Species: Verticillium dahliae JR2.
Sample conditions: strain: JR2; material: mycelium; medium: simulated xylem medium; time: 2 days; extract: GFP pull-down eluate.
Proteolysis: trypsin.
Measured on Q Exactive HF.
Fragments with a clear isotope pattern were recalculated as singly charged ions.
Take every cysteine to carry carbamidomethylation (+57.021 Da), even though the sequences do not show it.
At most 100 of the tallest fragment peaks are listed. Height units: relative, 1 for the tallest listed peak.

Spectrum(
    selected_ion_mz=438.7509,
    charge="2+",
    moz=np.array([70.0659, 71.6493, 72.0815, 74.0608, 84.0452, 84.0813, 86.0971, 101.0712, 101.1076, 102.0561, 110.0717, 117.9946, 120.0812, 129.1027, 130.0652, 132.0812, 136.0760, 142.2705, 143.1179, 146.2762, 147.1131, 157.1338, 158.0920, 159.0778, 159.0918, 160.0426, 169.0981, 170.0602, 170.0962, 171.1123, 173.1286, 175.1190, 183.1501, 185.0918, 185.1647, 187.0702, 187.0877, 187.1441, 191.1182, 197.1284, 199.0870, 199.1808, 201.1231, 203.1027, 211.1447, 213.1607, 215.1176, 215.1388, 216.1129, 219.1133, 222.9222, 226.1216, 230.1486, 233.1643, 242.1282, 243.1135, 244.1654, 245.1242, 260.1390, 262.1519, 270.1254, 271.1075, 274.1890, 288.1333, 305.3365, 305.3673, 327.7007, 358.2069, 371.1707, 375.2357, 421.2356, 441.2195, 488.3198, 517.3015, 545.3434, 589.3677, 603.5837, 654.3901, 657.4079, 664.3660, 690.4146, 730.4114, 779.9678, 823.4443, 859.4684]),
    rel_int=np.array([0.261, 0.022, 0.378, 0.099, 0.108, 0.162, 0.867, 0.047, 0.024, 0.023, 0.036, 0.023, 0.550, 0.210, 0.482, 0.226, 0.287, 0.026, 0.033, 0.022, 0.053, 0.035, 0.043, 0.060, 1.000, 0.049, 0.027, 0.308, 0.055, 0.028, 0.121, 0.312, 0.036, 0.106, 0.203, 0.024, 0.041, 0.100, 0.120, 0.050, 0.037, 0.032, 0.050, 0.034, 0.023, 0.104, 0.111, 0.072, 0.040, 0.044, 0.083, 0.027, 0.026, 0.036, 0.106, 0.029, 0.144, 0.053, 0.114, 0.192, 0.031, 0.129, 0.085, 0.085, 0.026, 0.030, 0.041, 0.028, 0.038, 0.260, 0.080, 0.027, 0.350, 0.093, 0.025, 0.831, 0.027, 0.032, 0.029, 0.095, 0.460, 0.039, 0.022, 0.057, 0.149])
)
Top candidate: WTTLLSR
Conf.: 99%
Calculated mass: 875.4865 Da | Precursor mass error: +0.8 ppm | Intensity explained: 48% | Bonds covered: 6 of 6 | Precursor neutral mass: 875.487 Da
Explained peaks: 74.0608 imm. T | 86.0971 imm. L/I | 158.0920 y1-NH3 | 159.0918 imm. W | 173.1286 LS-CO internal | 175.1190 y1 | 185.0918 TT-H2O internal | 187.1441 TL-CO internal | 197.1284 TL-H2O internal | 201.1231 LS internal | 203.1027 TT internal | 215.1388 TL internal | 245.1242 y2-NH3 | 260.1390 a2 | 262.1519 y2 | 270.1254 b2-H2O | 288.1333 b2 | 358.2069 y3-NH3 | 371.1707 b3-H2O | 375.2357 y3 | 488.3198 y4 | 589.3677 y5 | 690.4146 y6